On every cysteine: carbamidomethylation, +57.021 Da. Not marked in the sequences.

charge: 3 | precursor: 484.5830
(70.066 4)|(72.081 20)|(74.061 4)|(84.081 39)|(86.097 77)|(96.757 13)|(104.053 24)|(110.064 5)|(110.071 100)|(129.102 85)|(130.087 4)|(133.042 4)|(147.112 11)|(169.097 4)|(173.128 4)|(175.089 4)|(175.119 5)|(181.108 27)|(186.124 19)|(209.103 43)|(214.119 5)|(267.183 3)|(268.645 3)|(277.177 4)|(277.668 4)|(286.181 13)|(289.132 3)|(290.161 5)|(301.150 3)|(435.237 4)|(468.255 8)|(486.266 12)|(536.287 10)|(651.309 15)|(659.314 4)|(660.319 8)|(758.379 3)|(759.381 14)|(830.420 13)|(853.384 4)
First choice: GKVNSIAMDTCKK
Match probability: 0.99
Formula: C59H106N18O20S2; Calculated mass: 1450.7272 Da; Precursor error: -0.0 ppm
Peak assignments: y1-H2O (129.102); Imm-L/I (86.097); Imm-K-NH3 (84.081); Imm-M (104.053); Imm-V (72.081); b2 (186.124); y5 (651.309); b5 (486.266); y1 (147.112); y4 (536.287); b5-H2O (468.255); y3 (435.237); b2-NH3 (169.097); y1++ (74.061); y1-NH3 (130.087); y7 (853.384); Imm-C(cam) (133.042); internal VNS (301.150); y4++ (268.645); b3-H2O (267.183)

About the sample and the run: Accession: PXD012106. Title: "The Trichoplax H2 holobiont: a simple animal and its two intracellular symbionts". Sample species: Trichoplax sp. H2. Conditions of this sample: material: whole animals. Proteolysis: trypsin. Fragment spectra were generated by HCD and measured on Q Exactive.